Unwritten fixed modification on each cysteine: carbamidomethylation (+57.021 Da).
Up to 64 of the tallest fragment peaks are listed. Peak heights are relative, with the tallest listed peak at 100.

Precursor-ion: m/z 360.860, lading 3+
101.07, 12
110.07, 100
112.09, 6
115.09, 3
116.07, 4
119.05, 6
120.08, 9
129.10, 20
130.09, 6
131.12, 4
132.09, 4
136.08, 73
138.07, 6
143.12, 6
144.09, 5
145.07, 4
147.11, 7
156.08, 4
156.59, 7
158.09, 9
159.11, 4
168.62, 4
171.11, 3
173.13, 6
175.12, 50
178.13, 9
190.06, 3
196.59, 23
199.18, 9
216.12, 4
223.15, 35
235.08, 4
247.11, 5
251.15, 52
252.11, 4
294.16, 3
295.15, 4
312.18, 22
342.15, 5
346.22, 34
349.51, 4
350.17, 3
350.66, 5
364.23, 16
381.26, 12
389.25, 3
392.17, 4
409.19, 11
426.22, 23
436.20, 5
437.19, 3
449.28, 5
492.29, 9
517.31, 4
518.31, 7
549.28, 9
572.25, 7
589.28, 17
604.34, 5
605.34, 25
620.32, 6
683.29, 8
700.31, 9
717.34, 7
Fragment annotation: y1 175.12, y2 312.18, y2(2+) 156.59, y3 426.22, y4 589.28, y4(2+) 295.15, y5 717.34, b2 251.15, b3 364.23, b4 492.29, y1-NH3 158.09, y2-H2O 294.16, y3-NH3 409.19, y4-NH3 572.25, y5-NH3 700.31, y5-NH3(2+) 350.66, b3-H2O 346.22, a2 223.15, internal-NH 252.11, imm Q 101.07, imm H 110.07, imm R-NH3 112.09, imm Y 136.08
Top hit: HLLQYNHR
Probability correct: 0.99
Explained intensity: 65% | Bonds covered: 6 of 7 | Protein match: Galectin-3 (LGALS3, P17931) | Position in protein: 217-224 | Observed mass: 1079.558 Da | Peptide ends: one end was not made by the enzyme | Order not shown by the fragments: H1-L2

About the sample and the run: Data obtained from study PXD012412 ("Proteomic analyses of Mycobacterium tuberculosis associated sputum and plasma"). The study's record names Mycobacterium tuberculosis and Homo sapiens. Experimental condition: extract: FASP tryptic digest. Protein digestion was performed with trypsin. MS2 spectra: HCD, acquired on Q Exactive.